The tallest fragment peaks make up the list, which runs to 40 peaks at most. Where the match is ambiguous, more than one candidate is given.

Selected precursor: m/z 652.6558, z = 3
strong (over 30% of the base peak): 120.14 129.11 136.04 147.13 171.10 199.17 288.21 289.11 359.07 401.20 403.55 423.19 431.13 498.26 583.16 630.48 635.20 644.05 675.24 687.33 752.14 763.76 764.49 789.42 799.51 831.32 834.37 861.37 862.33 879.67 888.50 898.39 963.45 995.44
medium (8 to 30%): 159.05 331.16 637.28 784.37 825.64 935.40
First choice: VVC[Carbamidomethyl]AGYDN[Deamidated]GDIKLFDLR
Probability correct: 0.35
Next best: VVC[Carbamidomethyl]AGYDNGDIKLFDLR[Deamidated], 0.10
Neutral mass: 1954.946 Da
Identified fragments for the leading candidate: 120.14 = immonium F | 136.04 = immonium Y | 171.10 = a(2) | 199.17 = b(2) | 288.21 = y(2) | 331.16 = a(3) | 359.07 = b(3) | 583.16 = b(11) 2+ | 763.76 = y(13) 2+ | 799.51 = y(14) 2+ | 879.67 = y(15) 2+

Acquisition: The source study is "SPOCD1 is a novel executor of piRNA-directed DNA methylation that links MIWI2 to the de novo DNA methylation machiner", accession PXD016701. Biological source: Mus musculus. Conditions of this sample: material: foetal testis; time: embryonic day 16.5; genotype: Spocd1 HA-tagged (Spocd1HA/+); treatment: benzonase; extract: anti-HA immunoprecipitation. Proteins were digested with trypsin. Setup: Orbitrap Fusion Lumos, HCD. Low-resolution MS/MS; allow 0.5 m/z on fragment masses.